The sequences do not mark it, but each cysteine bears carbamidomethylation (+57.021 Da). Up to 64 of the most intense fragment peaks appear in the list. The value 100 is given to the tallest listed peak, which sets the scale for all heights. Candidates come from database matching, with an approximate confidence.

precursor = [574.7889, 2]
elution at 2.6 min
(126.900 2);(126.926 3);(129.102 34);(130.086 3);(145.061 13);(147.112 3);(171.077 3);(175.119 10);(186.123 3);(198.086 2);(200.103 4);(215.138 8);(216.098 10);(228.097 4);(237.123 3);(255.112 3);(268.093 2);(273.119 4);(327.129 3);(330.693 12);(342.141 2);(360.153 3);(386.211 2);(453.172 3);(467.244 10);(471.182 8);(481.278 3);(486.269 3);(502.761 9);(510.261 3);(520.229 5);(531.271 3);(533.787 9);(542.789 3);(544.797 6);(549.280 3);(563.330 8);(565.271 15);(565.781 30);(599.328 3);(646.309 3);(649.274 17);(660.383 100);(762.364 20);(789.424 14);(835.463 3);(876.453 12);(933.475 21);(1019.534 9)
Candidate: SGAGSEPPYKR
Probability correct: 99%
Modified residues: none | Elemental formula: C49H77N15O17 | Theoretical neutral mass: 1147.5622 Da | Precursor error: +0.9 ppm | Backbone bonds with an ion: 8 of 10 | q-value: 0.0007 | Neutral mass: 1147.563 Da
Assigned peaks:
145.061,b2
175.119,y1
198.086,b3-H2O
216.098,b3
255.112,b4-H2O
273.119,b4
330.693,y5++
342.141,b5-H2O
360.153,b5
386.211,y6-H2O++
467.244,y8++
471.182,b6-H2O
486.269,internal-PPYK
502.761,y9++
531.271,y10++
563.330,y4
565.781,parent-H2O++
660.383,y5
789.424,y6
876.453,y7
933.475,y8

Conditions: The protein sample was treated with trypsin for digestion. For these spectra the fragmentation method was HCD.